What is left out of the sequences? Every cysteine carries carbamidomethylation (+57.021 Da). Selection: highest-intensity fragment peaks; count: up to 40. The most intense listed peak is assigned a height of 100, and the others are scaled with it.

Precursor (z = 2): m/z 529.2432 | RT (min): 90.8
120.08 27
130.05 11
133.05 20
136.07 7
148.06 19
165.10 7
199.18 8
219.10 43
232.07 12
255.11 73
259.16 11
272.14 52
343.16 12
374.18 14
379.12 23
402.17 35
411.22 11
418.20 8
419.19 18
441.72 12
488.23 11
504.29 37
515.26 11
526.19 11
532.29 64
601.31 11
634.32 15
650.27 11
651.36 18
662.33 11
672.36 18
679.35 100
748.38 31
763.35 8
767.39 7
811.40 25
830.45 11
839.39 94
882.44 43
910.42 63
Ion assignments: 120.08 -> a1 | 130.05 -> y1-17 | 219.10 -> b2 | 379.12 -> b3 | 411.22 -> y7-18^2 | 515.26 -> y5-17 | 526.19 -> b4 | 532.29 -> y5 | 662.33 -> y6-17 | 679.35 -> y6 | 767.39 -> b6 | 839.39 -> y7 | 910.42 -> y8
Rank 1: M(ox)ACM(ox)KLGSK (secure, 98%)
Theoretical neutral mass: 1056.4766 Da
Explained intensity: 46%
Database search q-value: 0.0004
Order not shown by the fragments: K5-L6, G7-K9

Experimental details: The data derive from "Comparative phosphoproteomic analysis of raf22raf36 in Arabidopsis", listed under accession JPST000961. The sample was obtained from Arabidopsis thaliana. Protein digestion was performed with trypsin. Which instrument? TripleTOF 5600. Low-resolution MS/MS; allow 0.5 m/z on fragment masses.